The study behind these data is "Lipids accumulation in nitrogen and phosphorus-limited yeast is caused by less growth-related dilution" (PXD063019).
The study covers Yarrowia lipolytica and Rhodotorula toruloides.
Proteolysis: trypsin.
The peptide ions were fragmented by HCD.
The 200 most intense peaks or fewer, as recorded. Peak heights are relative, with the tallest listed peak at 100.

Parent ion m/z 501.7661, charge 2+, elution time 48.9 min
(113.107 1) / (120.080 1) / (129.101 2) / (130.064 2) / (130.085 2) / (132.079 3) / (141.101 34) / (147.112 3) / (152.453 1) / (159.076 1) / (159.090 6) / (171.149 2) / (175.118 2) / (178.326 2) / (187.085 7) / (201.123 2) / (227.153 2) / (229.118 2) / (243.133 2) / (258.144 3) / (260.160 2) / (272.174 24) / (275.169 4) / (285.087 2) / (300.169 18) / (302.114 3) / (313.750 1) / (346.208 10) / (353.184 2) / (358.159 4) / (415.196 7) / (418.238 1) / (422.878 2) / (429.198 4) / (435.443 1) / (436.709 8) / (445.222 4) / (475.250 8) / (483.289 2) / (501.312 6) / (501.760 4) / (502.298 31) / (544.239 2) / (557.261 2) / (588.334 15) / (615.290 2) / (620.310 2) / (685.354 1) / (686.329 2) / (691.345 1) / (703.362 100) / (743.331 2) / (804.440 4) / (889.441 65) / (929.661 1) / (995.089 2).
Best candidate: IWDLEAQK [0.99]
Elemental formula: C46H71N11O14
Calculated monoisotopic mass: 1001.5182 Da
Precursor mass error: -0.5 ppm
Explained intensity: 70%
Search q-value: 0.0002
Measured neutral mass: 1001.518 Da
Order not shown by the fragments: none
Interpreted peaks: y1 147.112, y2 275.169, y3 346.208, y4 475.250, y5 588.334, y6 703.362, y7 889.441, y7 2+ 445.222, b2 300.169, b3 415.196, y1-H2O 129.101, y1-NH3 130.085, y2-NH3 258.144, y6-H2O 685.354, y6-NH3 686.329, y7-NH3 2+ 436.709, a2 272.174, int(DL-CO) 201.123, int(DL) 229.118, int(LE) 243.133, int(WD) 302.114, int(DLE) 358.159, int(DLEA) 429.198, int(WDLE) 544.239, imm W 159.090